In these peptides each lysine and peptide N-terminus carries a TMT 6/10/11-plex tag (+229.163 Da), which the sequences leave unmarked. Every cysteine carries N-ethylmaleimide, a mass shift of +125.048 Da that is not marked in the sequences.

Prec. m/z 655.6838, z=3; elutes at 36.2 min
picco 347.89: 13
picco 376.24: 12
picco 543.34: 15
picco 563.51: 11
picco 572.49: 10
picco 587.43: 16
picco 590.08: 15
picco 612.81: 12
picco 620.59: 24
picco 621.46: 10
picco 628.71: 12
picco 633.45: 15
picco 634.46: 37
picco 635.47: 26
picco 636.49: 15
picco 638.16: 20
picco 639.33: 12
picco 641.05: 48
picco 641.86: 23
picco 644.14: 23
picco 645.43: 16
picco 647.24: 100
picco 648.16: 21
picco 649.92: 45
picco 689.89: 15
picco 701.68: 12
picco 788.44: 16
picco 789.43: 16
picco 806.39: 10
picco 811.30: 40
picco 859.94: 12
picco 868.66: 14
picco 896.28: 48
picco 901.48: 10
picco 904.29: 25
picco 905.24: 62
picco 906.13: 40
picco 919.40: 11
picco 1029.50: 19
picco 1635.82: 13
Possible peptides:
1) DLENSLQIEAYERR | 99%
Formula: C81[13C]4H138N23[15N]O29
Error: +6.6 ppm
Bonds covered: 7 of 13
From protein: Serine/threonine-protein kinase MRCK beta (Cdc42bpb, Q7TT50)
Position in protein: 433-446
Protein's organism: Mus musculus
Stretches of unproven order: L2-E3, N4-S5, I8-E9, A10-R13
Fragment assignments:
- y5^2+, 347.89
- b3, 587.43
- precursor-H2O^3+, 649.92
- y11^2+, 689.89
- b5, 788.44
- y6-NH3, 806.39
- y13^2+, 811.30
- b13^2+, 896.28
- b6, 901.48
- y7-NH3, 919.40
- b7, 1029.50

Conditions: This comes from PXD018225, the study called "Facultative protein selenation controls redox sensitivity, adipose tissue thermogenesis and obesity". The material is from Mus musculus. The peptides come from proteins digested with trypsin. Mass spectrometer LTQ Orbitrap Velos, fragmentation CID. MS2 resolution: low (0.5 m/z tolerance).